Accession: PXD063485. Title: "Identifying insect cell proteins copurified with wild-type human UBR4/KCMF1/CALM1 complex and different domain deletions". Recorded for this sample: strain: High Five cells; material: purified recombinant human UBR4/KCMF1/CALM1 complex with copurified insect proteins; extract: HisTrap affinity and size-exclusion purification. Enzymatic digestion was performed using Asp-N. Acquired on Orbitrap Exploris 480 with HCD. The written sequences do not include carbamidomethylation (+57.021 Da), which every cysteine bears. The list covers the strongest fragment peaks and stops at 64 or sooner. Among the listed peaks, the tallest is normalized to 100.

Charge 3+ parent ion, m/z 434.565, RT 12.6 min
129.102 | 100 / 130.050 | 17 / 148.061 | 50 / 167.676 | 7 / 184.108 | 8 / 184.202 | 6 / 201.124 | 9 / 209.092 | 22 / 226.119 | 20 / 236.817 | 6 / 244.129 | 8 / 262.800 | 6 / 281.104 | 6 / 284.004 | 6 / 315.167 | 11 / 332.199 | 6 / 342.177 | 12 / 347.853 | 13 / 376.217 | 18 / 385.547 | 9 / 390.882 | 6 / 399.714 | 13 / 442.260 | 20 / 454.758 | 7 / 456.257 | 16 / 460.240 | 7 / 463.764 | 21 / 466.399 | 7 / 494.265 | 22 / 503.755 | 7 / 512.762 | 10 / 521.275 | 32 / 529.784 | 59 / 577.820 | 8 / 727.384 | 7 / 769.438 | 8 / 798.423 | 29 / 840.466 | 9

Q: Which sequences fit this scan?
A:
#1 DKAAQRKQDLE - 0.99

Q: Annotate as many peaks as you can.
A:
148.061 y1
494.265 y8++
529.784 y9++
244.129 b2
315.167 b3
463.764 b8++
521.275 b9++
577.820 b10++
130.050 y1-H2O
226.119 b2-H2O
454.758 b8-H2O++
512.762 b9-NH3++

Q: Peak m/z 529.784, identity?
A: m/z 529.784 is due to y9++, that is, the last 9 residues (AAQRKQDLE), charge 2+.

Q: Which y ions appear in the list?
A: y1, y8 and y9.

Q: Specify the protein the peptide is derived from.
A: Spectrin alpha chain isoform X1 (LOC113494614, A0A7E5VKL6), residues 881 to 891.